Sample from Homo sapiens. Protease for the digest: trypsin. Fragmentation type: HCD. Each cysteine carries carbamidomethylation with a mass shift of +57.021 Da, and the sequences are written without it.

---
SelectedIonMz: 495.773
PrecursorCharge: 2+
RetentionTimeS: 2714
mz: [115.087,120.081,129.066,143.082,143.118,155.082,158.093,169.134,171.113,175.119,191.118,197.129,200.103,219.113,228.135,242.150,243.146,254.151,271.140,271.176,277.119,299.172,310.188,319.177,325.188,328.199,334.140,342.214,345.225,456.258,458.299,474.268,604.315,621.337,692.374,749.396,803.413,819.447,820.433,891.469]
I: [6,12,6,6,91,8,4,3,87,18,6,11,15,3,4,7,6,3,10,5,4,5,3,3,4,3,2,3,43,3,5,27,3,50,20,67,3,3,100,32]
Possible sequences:
- VAAGAFQ[Deamidated]GLR (prob. 99%)
Modified residues: deamidation on Q7; Chemical formula: C44H71N13O13; Bonds covered: 8 of 9; Order not fixed by the main ion series: G8-L9
Peak identities:
115.087	internal AA-CO
120.081	imm F
129.066	internal AG
143.082	internal AA
143.118	a2+
158.093	y1-NH3+
171.113	b2+
175.119	y1+
191.118	internal AF-CO
200.103	internal AAG
219.113	internal AF
242.150	b3+
271.140	internal AAGA
271.176	y2-NH3+
277.119	internal FQ[Deamidated]
299.172	b4+
328.199	y3-NH3+
334.140	internal FQ[Deamidated]G
345.225	y3+
456.258	y4-H2O+
474.268	y4+
604.315	y5-NH3+
621.337	y5+
692.374	y6+
749.396	y7+
803.413	y8-NH3+
820.433	y8+
891.469	y9+